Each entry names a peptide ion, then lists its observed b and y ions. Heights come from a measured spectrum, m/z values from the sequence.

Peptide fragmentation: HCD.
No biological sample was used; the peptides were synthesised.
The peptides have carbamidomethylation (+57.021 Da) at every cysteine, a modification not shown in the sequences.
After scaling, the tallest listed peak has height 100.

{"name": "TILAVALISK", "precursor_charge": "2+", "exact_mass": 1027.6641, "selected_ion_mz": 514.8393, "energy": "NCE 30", "masses": [147.113, 215.139, 234.145, 315.713, 328.223, 347.229, 399.260, 407.773, 460.313, 531.350, 569.366, 630.419, 701.456, 814.540, 927.624], "heights": [3, 48, 7, 1, 10, 8, 3, 3, 6, 13, 1, 25, 39, 100, 1], "label": ["y1", "b2", "y2", "y6^2+", "b3", "y3", "b4", "y8^2+", "y4", "y5", "b6", "y6", "y7", "y8", "y9"]}

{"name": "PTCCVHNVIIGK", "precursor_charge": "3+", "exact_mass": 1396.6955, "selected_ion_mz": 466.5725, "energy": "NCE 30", "masses": [147.113, 199.108, 204.134, 317.218, 378.152, 390.740, 430.302, 435.173, 484.707, 520.289, 529.371, 541.250, 600.305, 618.237, 650.829, 780.473, 1039.572], "heights": [93, 32, 84, 40, 24, 15, 14, 85, 94, 14, 14, 26, 45, 15, 100, 17, 13], "label": ["y1", "b2", "y2", "y3", "b6^2+", "y7^2+", "y4", "b7^2+", "b8^2+", "y9^2+", "y5", "b9^2+", "y10^2+", "b5", "y11^2+", "y7", "y9"]}

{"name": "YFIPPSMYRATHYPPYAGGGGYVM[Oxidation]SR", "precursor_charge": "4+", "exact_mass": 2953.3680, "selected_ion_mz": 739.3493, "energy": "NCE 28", "masses": [175.119, 262.151, 311.139, 336.163, 409.186, 421.695, 424.223, 450.206, 485.724, 508.255, 543.262, 615.782, 664.309, 671.318, 728.340, 732.858, 745.840, 785.361, 812.040, 814.390, 836.401, 842.383, 844.391, 882.086, 899.404, 900.412, 970.441, 1133.504, 1217.557, 1230.557, 1327.610], "heights": [3, 2, 89, 2, 5, 1, 6, 2, 1, 9, 3, 2, 74, 4, 3, 3, 4, 4, 7, 3, 2, 4, 100, 14, 15, 5, 7, 2, 5, 7, 5], "label": ["y1", "y2", "b2", "y5^2+", "y3", "y8^2+", "b3", "y9^2+", "y10^2+", "y4", "b13^3+", "y12^2+", "y13^2+", "y5", "y6", "b12^2+", "y14^2+", "y7", "y22^3+", "b13^2+", "b7", "y8", "y23^3+", "y24^3+", "y9", "y17^2+", "y10", "y11", "y22^2+", "y12", "y13"]}

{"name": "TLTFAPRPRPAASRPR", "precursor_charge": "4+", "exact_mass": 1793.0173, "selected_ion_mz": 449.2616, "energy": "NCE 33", "masses": [175.119, 215.139, 272.172, 377.720, 420.918, 444.597, 493.620, 504.297, 508.292, 527.302, 564.997, 754.432], "heights": [4, 7, 2, 1, 3, 4, 13, 2, 2, 100, 21, 1], "label": ["y1", "b2", "y2", "y7^2+", "y11^3+", "y12^3+", "y13^3+", "y9^2+", "b14^3+", "y14^3+", "y15^3+", "y7"]}

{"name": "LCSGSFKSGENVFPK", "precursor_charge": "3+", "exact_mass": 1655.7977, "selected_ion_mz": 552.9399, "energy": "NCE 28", "masses": [147.113, 244.166, 274.122, 361.154, 391.234, 439.224, 490.302, 503.272, 505.208, 576.806, 584.259, 604.345, 620.322, 633.793, 648.833, 652.276, 692.349, 733.388, 772.364, 780.371, 790.409, 877.441, 1005.536, 1152.605, 1167.510, 1266.578], "heights": [3, 26, 21, 2, 6, 1, 1, 3, 1, 3, 2, 2, 4, 1, 12, 1, 100, 1, 46, 2, 4, 10, 2, 1, 1, 1], "label": ["y1", "y2", "b2", "b3", "y3", "y8^2+", "y4", "y9^2+", "b5", "y10^2+", "b11^2+", "y5", "y11^2+", "b12^2+", "y12^2+", "b6", "y13^2+", "y6", "y14^2+", "b7", "y7", "y8", "y9", "y10", "b11", "b12"]}

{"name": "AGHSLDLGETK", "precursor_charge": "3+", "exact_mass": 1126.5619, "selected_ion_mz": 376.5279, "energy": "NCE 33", "masses": [129.066, 147.113, 248.160, 266.125, 274.158, 291.138, 353.157, 376.190, 377.203, 434.225, 466.241, 500.259, 547.309, 581.268, 662.336], "heights": [3, 43, 77, 28, 3, 7, 21, 13, 21, 100, 14, 2, 22, 62, 9], "label": ["b2", "y1", "y2", "b3", "y5^2+", "b6^2+", "b4", "b8^2+", "y3", "y4", "b5", "y9^2+", "y5", "b6", "y6"]}